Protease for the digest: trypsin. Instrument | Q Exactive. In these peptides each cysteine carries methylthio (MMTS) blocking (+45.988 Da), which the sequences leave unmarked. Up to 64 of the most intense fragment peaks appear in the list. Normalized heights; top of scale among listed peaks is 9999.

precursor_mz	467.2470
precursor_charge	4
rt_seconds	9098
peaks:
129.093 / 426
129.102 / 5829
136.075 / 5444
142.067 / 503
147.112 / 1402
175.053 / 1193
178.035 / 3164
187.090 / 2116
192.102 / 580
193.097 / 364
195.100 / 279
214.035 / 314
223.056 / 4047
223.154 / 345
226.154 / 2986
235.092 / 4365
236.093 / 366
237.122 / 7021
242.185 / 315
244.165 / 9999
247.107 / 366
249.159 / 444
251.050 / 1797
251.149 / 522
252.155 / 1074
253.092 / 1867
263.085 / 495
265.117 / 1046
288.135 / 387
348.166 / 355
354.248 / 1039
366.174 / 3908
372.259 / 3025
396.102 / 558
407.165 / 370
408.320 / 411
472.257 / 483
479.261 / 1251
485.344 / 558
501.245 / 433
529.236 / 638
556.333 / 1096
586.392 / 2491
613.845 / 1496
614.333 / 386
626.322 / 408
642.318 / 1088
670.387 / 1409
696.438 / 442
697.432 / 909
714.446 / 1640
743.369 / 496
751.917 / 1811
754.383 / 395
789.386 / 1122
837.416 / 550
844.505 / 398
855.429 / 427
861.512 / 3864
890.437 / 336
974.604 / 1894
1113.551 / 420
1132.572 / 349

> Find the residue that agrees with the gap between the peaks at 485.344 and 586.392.
Spacing 101.048 -> threonine (T), residue mass 101.048.

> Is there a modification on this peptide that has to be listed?
No, none to report.

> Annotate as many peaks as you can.
y1 = 147.11, y2 = 244.17, y3 = 372.26, y4 = 485.34, y5 = 586.39, y6 = 714.45, y7 = 861.51, y8 = 974.60, y9(2+) = 556.33, y10(2+) = 613.85, y11(2+) = 670.39, y12(2+) = 751.92, b2 = 263.09, y1-H2O = 129.10, y2-H2O = 226.15, y3-H2O = 354.25, y6-H2O = 696.44, a2 = 235.09, internal-CT-CO = 223.06, internal-HL-CO = 223.15, internal-TY-CO = 237.12, internal-IK = 242.19, internal-TY-H2O = 247.11, internal-CT = 251.05, internal-HL = 251.15, internal-DH = 253.09, internal-TY = 265.12, internal-IDH = 366.17, internal-IDHL = 479.26, internal-YIDH = 529.24, Imm-Y = 136.08

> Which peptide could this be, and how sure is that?
ICTYIDHLFQTIKPK (confident)

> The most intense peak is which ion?
The signal at m/z 244.165 corresponds to y2, namely the last 2 residues (PK), charge 1+.

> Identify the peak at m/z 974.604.
m/z 974.604: y8, the last 8 residues (LFQTIKPK), charge 1+.

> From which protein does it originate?
5'-3' exoribonuclease 1 (XRN1, P22147), residues 64 to 78.